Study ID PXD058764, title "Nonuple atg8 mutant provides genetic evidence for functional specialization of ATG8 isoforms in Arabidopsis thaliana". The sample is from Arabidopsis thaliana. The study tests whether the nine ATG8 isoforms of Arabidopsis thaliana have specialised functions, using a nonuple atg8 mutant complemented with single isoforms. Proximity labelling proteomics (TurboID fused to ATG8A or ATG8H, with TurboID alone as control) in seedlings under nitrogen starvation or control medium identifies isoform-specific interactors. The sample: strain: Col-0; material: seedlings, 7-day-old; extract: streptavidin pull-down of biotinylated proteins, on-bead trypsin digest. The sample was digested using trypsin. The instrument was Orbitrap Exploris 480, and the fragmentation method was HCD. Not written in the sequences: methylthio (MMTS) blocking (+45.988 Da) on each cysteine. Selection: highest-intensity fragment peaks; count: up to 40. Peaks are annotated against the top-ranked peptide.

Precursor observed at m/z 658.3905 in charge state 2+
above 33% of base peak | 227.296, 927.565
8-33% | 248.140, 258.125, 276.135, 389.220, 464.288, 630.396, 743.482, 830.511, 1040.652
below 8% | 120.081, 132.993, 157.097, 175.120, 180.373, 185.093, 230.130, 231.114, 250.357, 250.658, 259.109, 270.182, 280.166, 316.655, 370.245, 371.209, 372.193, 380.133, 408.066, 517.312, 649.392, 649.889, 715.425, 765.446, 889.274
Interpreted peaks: 175.120 is y1 +R | 517.312 is y5 | 630.396 is y6 +I | 743.482 is y7 +I | 830.511 is y8 +S | 927.565 is y9 +P | 464.288 is y9++ | 1040.652 is y10 +L | 276.135 is b2 +QF | 389.220 is b3 +L | 258.125 is b2-H2O | 259.109 is b2-NH3 | 371.209 is b3-H2O | 372.193 is b3-NH3 | 248.140 is a2 | 649.392 is precursor-H2O++ | 157.097 is int(PS-CO) | 185.093 is int(PS) | 120.081 is immonium F | 649.889 is precursor-H2O++ iso1
Candidate: QFLPSIISAALR (very high)
Molecular formula: C61H102N16O16
Calculated mass: 1314.7660 Da
Share of listed intensity explained: 75%
Bonds covered: 7 of 11
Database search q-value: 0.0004